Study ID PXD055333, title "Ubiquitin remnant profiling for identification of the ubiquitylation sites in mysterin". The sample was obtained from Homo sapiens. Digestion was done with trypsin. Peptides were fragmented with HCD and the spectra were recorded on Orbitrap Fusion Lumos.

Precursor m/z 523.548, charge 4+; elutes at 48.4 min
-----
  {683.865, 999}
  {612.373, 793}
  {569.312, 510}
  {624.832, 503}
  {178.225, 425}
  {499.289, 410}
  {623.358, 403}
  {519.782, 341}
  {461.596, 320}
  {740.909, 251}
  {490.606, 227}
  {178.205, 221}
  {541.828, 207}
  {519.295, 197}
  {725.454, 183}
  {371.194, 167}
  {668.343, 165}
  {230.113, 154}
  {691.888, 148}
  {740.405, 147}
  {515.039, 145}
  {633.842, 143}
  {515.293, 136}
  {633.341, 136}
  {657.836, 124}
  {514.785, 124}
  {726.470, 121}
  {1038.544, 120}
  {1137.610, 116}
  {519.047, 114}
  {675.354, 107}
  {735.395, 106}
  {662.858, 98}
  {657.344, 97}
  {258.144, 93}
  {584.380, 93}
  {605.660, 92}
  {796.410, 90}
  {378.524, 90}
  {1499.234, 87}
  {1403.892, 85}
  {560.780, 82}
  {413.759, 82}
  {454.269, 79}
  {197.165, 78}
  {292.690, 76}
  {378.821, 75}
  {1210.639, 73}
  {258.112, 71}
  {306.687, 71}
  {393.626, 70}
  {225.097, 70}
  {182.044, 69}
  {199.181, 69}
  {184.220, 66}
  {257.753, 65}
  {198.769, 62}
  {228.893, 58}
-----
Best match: KIQEILTQVK[GG]QHQQQK (99%)
Elemental formula: C90H155N29O28 | Calculated mass: 2090.1596 Da | Bonds covered: 8 of 15 | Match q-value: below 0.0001 | Protein's organism: Homo sapiens | Observed mass: 2090.163 Da | Residues the ladder does not order: K1-E4, H12-K16
Labelled peaks: 230.11 -> int TQ, 258.11 -> int QE, 258.14 -> y2-NH3, 306.69 -> b5++, 371.19 -> int IQE, 413.76 -> b7++, 499.29 -> b4, 519.05 -> p-H2O++++, 519.30 -> p-NH3++++, 519.78 -> y7++, 569.31 -> y8++, 584.38 -> a5, 612.37 -> b5, 624.83 -> y9-NH3++, 633.34 -> y9++, 633.84 -> y9++ 13C, 668.34 -> y5, 675.35 -> y10-NH3++, 683.87 -> y10++, 725.45 -> b6, 740.41 -> y11++, 740.91 -> y11++ 13C, 796.41 -> y6, 1038.54 -> y7, 1137.61 -> y8